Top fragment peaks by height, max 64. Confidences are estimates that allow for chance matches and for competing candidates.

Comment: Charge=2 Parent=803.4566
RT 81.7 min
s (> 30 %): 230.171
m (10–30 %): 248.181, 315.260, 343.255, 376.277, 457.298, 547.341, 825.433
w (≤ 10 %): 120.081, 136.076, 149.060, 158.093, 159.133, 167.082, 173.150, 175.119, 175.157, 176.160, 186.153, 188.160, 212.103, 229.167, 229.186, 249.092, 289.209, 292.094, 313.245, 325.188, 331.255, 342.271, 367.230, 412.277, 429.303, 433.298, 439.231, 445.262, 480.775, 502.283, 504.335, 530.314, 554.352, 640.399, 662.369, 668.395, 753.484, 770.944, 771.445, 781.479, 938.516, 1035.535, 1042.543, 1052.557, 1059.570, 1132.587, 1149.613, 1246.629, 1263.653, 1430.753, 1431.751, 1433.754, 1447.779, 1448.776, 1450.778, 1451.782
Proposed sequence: [TMT6plex]-LNPNLYDNGK[TMT6plex]
Confidence: very strong
Monoisotopic mass: 1604.8928 Da; Precursor error: +3.6 ppm; Species: Mus musculus; Precursor neutral mass: 1604.899 Da; Residues whose order the peaks leave open: none
Ion assignments: 136.08 is imm(Y), 212.10 is internal NP, 230.17 is tag ion, 315.26 is a1, 325.19 is internal PNL, 343.26 is b1, 376.28 is y1, 429.30 is a2, 433.30 is y2, 439.23 is internal NPNL, 457.30 is b2, 530.31 is y3-NH3, 547.34 is y3, 554.35 is b3, 640.40 is a4, 662.37 is y4, 668.40 is b4, 753.48 is a5, 781.48 is b5, 825.43 is y5, 938.52 is y6, 1035.54 is y7-NH3, 1042.54 is b7-NH3, 1052.56 is y7, 1059.57 is b7, 1132.59 is y8-NH3, 1149.61 is y8, 1246.63 is y9-NH3, 1263.65 is y9

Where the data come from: Derived from Mus musculus. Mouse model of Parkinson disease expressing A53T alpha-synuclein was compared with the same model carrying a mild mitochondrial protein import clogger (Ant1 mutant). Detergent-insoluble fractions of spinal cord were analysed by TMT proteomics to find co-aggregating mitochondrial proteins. Conditions of this sample: material: spinal cord, Triton X-100 insoluble fraction; extract: 0.5% Triton X-100 insoluble fraction. The protease used was trypsin. MS/MS acquired on Orbitrap Fusion Lumos.